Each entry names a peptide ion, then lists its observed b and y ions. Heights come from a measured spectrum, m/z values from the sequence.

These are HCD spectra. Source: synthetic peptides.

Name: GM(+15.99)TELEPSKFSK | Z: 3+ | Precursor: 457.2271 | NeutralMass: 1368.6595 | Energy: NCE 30
#peak_mz	Abund	assignment
1064.562	17	y9
935.520	203	y8
822.436	158	y7
693.393	999	y6
596.340	177	y5
583.309	177	y10^2
532.785	90	y9^2
509.308	81	y4
468.263	109	y8^2
435.154	13	b4
411.721	33	y7^2
381.213	158	y3
347.200	511	y6^2
306.112	52	b3
255.158	13	y4^2
234.145	73	y2
205.064	231	b2
147.113	130	y1

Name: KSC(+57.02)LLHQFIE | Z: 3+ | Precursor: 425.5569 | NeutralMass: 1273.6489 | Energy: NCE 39
#peak_mz	Abund	assignment
867.451	34	b7
739.392	585	b6
602.333	271	b5
564.305	10	b9^2
507.763	13	b8^2
489.249	63	b4
434.229	331	b7^2
376.165	38	b3
370.200	372	b6^2
261.145	31	y2
216.134	27	b2
148.060	999	y1

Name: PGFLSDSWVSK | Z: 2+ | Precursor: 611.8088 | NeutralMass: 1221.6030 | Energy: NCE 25
#peak_mz	Abund	assignment
1125.557	440	y10
1076.505	43	b10
1068.536	345	y9
989.473	135	b9
921.468	496	y8
890.404	57	b8
808.384	999	y7
721.352	196	y6
704.325	34	b7
617.293	180	b6
606.325	236	y5
563.282	5	y10^2
534.772	55	y9^2
519.293	57	y4
502.266	89	b5
461.237	4	y8^2
415.234	321	b4
333.213	97	y3
302.150	663	b3
234.145	329	y2
155.081	409	b2
147.113	82	y1